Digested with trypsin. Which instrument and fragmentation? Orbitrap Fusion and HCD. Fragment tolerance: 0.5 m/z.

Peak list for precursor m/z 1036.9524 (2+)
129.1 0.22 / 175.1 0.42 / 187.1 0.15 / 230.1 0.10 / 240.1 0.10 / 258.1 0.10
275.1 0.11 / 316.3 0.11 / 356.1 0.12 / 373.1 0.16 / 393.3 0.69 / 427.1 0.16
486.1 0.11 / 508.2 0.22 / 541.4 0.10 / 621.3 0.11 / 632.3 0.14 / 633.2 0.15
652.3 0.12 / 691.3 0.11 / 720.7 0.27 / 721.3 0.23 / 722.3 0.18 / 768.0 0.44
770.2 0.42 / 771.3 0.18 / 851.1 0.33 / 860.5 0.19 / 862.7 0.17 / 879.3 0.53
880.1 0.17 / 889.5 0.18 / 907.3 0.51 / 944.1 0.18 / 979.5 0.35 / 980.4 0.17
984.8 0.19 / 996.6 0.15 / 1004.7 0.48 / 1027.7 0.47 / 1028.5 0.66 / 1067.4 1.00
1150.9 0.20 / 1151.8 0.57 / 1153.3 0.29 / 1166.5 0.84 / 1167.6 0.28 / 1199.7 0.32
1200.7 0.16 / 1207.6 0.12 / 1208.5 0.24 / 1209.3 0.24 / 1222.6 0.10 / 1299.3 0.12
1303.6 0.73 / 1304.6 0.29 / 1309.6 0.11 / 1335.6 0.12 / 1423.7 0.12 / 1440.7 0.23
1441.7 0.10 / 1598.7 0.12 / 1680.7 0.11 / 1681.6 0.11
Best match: DAEGMEHHVSEETLDAFR
Confidence: firm, 99%
Calculated mass: 2071.8905 Da; Cleavages seen: 13 of 17; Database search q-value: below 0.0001; Residues whose order the peaks leave open: E3-G4, M5-E6, A16-F17
Peaks accounted for:
y1 175.1
b2 187.1
b4-17 356.1
b4 373.1
y3 393.3
b5-18 486.1
y4 508.2
y5 621.3
b6 633.2
y11^2+ 652.3
y12^2+ 721.3
y6 722.3
b7 770.2
b7 isotope 771.3
y14^2+ 851.1
y15^2+ or a8 879.3
b8 907.3
y16^2+ 944.1
y17^2+ 979.5
y8 980.4
parent-18^2+ 1027.7
y9 1067.4
y10 1166.5
y10 isotope 1167.6
y11 1303.6
y11 isotope 1304.6
y12-17 1423.7
y12 1440.7
y12 isotope 1441.7
b15 1680.7
b15 isotope 1681.6